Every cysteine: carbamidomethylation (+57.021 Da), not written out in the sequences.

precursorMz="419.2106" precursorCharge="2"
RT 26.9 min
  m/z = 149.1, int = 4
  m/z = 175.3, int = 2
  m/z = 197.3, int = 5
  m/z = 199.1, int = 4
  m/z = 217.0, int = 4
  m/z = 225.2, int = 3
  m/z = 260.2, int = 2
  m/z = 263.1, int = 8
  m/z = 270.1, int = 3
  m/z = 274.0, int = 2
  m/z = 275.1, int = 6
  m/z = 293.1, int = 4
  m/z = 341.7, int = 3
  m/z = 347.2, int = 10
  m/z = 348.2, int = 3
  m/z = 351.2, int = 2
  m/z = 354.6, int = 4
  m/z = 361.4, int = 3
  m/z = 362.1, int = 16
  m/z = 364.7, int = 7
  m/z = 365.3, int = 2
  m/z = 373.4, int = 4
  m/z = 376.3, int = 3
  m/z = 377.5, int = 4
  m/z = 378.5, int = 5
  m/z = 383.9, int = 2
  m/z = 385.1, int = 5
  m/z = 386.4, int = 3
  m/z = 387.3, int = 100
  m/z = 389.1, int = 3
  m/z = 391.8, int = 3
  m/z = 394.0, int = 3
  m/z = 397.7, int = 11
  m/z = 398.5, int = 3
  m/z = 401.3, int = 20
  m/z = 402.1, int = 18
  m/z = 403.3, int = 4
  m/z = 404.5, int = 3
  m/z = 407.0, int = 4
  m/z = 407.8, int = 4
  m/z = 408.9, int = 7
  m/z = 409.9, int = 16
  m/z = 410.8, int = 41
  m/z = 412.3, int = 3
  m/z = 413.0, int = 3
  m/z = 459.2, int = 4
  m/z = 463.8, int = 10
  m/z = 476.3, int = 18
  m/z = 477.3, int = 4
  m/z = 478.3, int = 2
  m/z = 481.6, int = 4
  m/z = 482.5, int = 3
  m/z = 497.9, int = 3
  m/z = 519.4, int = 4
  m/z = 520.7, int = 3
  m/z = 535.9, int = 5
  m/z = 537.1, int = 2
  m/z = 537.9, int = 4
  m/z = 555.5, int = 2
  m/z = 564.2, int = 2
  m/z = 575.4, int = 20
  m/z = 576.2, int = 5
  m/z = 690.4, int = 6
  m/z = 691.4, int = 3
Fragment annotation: 260.2 y2 +LK, 347.2 y3 +S, 476.3 y4 +E, 575.4 y5 +V, 690.4 y6 +D, 263.1 b2 +M[+15.9949]D, 362.1 b3 +V, 459.2 y4-NH3, 477.3 y4 isotope, 576.2 y5 isotope
Rank 1: M[+15.9949]DVESLK 99%
Formula: C34H60N8O14S | Monoisotopic mass: 836.3950 Da | Matched intensity: 20% | Backbone bonds with an ion: 5 of 6 | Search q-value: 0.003 | Order not fixed by the main ion series: L6-K7

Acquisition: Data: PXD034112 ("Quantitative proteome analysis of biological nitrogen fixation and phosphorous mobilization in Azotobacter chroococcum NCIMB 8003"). The enzyme used for digestion was trypsin. MS2 spectra: CID, acquired on Orbitrap Fusion. Expect fragment mass errors of up to 0.5 m/z.